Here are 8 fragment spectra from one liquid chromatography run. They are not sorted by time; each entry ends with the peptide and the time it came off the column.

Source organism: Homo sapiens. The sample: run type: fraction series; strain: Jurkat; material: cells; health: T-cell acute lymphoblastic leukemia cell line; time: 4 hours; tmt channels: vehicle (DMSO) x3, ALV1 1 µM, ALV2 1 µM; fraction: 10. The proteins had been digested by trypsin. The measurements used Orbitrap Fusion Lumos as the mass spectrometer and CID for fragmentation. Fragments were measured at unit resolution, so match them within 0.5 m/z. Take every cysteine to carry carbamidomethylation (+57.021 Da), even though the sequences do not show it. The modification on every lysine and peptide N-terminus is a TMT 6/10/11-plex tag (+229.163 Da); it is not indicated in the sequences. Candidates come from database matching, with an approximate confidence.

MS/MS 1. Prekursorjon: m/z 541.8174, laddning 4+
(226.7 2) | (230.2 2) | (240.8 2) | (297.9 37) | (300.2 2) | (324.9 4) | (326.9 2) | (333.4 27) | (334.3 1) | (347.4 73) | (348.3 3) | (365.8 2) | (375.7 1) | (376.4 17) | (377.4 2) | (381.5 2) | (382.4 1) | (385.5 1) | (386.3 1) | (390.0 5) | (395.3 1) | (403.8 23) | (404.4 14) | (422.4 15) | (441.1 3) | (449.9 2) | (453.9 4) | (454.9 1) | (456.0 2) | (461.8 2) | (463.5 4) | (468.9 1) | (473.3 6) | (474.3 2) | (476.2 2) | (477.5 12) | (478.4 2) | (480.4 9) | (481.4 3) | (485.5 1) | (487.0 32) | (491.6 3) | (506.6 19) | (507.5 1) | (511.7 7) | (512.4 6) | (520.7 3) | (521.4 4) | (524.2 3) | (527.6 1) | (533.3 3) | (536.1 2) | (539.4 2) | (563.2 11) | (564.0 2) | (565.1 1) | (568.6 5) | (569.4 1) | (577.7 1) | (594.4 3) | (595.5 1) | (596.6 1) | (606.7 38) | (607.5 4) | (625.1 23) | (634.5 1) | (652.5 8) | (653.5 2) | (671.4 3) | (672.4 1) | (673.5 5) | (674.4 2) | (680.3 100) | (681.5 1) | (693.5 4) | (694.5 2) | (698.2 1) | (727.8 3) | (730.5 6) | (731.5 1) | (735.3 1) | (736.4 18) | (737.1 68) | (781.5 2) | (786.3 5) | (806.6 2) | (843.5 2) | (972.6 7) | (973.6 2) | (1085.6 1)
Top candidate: LHNVLFSILQCHPK, probability 0.99
Fragment annotation:
376.4,y1
473.3,y2
449.9,y5 2+
506.6,y6 2+
563.2,y7 2+
606.7,y8 2+
680.3,y9 2+
736.4,y10 2+
480.4,b2
594.4,b3
297.9,b3 2+
693.5,b4
347.4,b4 2+
806.6,b5
403.8,b5 2+
477.5,b6 2+
625.1,b9-H2O 2+
377.4,y1 isotope
474.3,y2 isotope
481.4,b2 isotope
595.5,b3 isotope
694.5,b4 isotope
RT: 159.6 min

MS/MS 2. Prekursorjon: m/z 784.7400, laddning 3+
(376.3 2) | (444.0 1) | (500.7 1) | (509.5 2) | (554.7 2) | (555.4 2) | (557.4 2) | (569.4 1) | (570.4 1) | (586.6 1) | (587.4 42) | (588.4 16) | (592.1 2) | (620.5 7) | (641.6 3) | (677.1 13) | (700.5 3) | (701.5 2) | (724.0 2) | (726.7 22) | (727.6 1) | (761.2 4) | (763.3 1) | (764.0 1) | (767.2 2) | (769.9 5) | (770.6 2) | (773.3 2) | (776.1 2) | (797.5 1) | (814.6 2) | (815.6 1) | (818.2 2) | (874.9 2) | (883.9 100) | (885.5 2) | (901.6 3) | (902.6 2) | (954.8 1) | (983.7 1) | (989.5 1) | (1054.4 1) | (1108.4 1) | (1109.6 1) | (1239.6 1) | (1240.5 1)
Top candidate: ETEEMCVMLVSNLPNK, probability 0.99
Fragment annotation:
587.4,y3
700.5,y4
901.6,y6
554.7,b7 2+
1239.6,b8
620.5,b8 2+
677.1,b9 2+
726.7,b10 2+
769.9,b11 2+
588.4,y3 isotope
701.5,y4 isotope
902.6,y6 isotope
1240.5,b8 isotope
RT: 174.5 min

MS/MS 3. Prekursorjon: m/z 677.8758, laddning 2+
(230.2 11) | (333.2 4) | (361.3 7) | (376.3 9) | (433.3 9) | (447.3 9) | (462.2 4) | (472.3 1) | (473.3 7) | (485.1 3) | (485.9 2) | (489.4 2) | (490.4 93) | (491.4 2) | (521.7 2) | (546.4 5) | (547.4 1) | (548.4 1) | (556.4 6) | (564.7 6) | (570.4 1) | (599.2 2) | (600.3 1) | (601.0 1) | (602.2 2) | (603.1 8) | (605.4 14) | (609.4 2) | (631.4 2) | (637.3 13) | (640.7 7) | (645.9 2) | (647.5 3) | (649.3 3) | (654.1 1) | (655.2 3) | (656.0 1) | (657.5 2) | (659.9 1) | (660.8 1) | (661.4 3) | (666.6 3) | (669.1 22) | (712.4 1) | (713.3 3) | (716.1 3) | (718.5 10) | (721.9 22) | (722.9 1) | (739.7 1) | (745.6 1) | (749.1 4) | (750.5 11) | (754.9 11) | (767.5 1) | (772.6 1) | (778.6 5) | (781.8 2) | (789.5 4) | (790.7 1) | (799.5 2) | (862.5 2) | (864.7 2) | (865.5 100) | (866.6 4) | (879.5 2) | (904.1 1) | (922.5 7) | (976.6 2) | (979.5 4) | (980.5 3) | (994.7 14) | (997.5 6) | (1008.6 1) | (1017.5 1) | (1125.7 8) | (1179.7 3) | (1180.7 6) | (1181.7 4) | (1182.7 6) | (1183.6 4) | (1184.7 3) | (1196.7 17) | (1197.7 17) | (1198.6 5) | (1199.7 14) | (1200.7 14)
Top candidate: MEFIDNK, probability 0.99
Fragment annotation:
376.3,y1
490.4,y2
605.4,y3
718.5,y4
865.5,y5
433.3,y5 2+
994.7,y6
361.3,b1
637.3,b3
750.5,b4
979.5,b6
976.6,y6-H2O
333.2,a1
462.2,a2
609.4,a3
669.1,precursor-H2O 2+
491.4,y2 isotope
866.6,y5 isotope
980.5,b6 isotope
RT: 87.8 min

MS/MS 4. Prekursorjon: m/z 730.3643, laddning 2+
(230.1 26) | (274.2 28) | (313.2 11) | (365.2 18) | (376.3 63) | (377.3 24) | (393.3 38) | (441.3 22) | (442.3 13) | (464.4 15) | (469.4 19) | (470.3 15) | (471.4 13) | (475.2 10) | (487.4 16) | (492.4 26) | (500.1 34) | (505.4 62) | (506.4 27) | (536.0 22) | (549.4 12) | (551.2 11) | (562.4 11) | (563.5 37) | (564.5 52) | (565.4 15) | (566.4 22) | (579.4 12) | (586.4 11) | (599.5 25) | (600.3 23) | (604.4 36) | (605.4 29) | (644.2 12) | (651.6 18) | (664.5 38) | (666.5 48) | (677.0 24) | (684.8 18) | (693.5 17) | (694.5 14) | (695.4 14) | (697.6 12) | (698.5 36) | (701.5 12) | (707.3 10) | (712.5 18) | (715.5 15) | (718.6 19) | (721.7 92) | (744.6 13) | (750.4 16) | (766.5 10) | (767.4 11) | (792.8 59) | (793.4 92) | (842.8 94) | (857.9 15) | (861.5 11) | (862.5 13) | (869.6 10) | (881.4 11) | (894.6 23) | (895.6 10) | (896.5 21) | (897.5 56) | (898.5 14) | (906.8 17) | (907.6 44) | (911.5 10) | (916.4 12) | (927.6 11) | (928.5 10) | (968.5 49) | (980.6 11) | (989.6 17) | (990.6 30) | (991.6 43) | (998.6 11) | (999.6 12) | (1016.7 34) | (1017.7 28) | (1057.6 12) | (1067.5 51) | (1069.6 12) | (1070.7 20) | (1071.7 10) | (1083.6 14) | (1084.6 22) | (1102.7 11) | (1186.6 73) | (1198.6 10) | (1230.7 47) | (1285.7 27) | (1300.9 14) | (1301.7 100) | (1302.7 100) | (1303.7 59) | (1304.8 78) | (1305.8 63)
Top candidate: YVSNGFCEVR, probability 0.99
Fragment annotation:
274.2,y2
563.5,y4
767.4,y6
881.4,y7
441.3,y7 2+
968.5,y8
1067.5,y9
393.3,b1
492.4,b2
579.4,b3
693.5,b4
750.4,b5
897.5,b6
1057.6,b7
1186.6,b8
1285.7,b9
365.2,a1
464.4,a2
721.7,precursor-H2O 2+
898.5,b6 isotope
RT: 52.5 min

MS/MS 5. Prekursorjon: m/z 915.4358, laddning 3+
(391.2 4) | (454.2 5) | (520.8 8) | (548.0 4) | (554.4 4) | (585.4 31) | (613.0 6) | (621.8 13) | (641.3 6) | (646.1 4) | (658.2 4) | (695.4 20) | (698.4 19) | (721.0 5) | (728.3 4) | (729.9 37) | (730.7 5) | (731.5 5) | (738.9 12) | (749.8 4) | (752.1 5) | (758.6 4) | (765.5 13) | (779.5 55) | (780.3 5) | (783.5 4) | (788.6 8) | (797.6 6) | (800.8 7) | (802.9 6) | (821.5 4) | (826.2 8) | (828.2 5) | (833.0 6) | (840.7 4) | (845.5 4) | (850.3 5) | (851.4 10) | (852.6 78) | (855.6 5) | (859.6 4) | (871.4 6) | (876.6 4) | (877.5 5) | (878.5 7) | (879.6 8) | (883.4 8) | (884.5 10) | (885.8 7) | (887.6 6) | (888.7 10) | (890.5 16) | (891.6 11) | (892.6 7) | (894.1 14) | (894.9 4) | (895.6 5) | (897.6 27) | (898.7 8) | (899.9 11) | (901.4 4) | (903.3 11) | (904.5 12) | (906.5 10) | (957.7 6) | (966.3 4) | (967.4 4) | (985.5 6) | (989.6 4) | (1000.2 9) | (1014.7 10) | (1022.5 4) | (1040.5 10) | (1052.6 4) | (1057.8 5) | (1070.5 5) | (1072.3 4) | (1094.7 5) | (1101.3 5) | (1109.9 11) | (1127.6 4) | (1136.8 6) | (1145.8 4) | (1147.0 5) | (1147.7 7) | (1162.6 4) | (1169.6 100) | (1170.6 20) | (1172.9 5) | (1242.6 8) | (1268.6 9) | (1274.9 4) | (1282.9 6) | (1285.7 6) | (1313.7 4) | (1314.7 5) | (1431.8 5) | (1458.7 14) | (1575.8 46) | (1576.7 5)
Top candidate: NLASDFYSDFSVPSTSVGSYESR, probability 0.99
Fragment annotation:
391.2,y3
554.4,y4
641.3,y5
698.4,y6
797.6,y7
884.5,y8
985.5,y9
1169.6,y11
585.4,y11 2+
1268.6,y12
852.6,y16 2+
877.5,b6
1040.5,b7
520.8,b7 2+
1127.6,b8
1242.6,b9
621.8,b9 2+
695.4,b10 2+
738.9,b11 2+
1575.8,b12
1052.6,b18 2+
1285.7,b22 2+
1458.7,b11-H2O
729.9,b11-H2O 2+
779.5,b12-H2O 2+ or y7-H2O
1170.6,y11 isotope
1576.7,b12 isotope
RT: 183.4 min

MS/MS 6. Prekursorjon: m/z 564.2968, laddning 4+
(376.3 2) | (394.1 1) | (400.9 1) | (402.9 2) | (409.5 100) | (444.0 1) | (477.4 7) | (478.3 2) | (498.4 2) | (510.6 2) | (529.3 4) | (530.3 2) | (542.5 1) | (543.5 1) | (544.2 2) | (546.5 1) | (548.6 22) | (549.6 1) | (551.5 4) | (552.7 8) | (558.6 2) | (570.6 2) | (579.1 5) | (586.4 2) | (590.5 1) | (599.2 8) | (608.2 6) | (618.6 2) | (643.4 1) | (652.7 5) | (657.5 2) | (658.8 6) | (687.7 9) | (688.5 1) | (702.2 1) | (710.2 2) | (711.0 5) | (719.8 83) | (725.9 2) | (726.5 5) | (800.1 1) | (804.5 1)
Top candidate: IADQM(+15.99)FFHSDYRPLIR, probability 0.99
Fragment annotation:
498.4,y4
409.5,y6 2+
579.1,y9 2+
529.3,b3
618.6,b8 2+
719.8,b10 2+
530.3,b3 isotope
RT: 104.9 min

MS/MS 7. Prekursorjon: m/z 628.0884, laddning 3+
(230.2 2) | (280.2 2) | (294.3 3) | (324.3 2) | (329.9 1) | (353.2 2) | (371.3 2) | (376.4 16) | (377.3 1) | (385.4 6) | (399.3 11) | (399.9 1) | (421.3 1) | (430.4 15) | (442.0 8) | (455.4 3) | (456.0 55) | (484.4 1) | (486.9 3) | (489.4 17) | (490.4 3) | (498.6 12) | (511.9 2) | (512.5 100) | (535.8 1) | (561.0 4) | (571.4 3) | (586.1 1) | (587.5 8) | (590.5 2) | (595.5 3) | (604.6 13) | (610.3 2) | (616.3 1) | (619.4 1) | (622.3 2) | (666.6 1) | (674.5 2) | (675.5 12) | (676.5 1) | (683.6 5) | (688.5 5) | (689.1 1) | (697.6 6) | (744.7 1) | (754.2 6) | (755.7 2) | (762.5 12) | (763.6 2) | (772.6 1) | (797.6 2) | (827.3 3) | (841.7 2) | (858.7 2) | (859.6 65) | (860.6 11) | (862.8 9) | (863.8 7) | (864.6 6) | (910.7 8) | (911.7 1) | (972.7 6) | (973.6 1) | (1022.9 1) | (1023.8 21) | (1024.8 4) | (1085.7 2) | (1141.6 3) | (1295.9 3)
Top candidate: KPILLPSWIK, probability 0.99
Fragment annotation:
376.4,y1
489.4,y2
675.5,y3
762.5,y4
859.6,y5
430.4,y5 2+
972.7,y6
486.9,y6 2+
1085.7,y7
1295.9,y9
587.5,b1
294.3,b1 2+
797.6,b3
399.3,b3 2+
910.7,b4
456.0,b4 2+
1023.8,b5
512.5,b5 2+
561.0,b6 2+
604.6,b7 2+
697.6,b8 2+
754.2,b9 2+
841.7,y5-H2O
595.5,b7-H2O 2+
622.3,precursor-H2O 3+
377.3,y1 isotope
490.4,y2 isotope
676.5,y3 isotope
763.6,y4 isotope
860.6,y5 isotope
911.7,b4 isotope
973.6,y6 isotope
1024.8,b5 isotope
RT: 181.6 min

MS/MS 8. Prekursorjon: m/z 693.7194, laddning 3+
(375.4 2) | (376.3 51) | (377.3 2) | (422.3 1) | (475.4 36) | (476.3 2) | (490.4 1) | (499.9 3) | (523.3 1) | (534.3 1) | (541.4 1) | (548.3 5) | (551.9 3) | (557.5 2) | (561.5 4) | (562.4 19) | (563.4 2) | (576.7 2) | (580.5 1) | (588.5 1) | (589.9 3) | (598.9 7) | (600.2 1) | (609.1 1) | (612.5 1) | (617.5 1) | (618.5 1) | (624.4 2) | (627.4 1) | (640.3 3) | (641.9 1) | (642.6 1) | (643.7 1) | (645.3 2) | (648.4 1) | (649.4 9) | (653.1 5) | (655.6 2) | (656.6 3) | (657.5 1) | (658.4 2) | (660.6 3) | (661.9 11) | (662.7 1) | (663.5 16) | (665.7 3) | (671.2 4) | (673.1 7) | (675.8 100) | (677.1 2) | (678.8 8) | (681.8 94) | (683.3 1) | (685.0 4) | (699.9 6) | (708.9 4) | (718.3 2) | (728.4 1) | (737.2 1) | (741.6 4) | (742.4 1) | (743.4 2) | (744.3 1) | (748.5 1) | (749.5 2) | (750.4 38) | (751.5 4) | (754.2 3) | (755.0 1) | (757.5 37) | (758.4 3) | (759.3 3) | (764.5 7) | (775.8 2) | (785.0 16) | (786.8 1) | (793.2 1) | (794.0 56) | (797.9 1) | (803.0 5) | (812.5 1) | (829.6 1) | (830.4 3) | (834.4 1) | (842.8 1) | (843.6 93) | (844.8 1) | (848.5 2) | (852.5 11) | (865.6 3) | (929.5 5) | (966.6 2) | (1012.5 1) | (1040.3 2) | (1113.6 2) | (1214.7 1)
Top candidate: EMAPVPGTTTTTTSVK, probability 0.99
Fragment annotation:
376.3,y1
475.4,y2
562.4,y3
663.5,y4
764.5,y5
865.6,y6
661.9,y11 2+
561.5,b3
658.4,b4
757.5,b5
708.9,b12 2+
803.0,b14 2+
848.5,y6-NH3
640.3,b4-H2O
548.3,b9-H2O 2+
598.9,b10-H2O 2+
649.4,b11-H2O 2+
750.4,b13-H2O 2+
794.0,b14-H2O 2+
843.6,b15-H2O 2+
377.3,y1 isotope
476.3,y2 isotope
563.4,y3 isotope
758.4,b5 isotope
RT: 74.1 min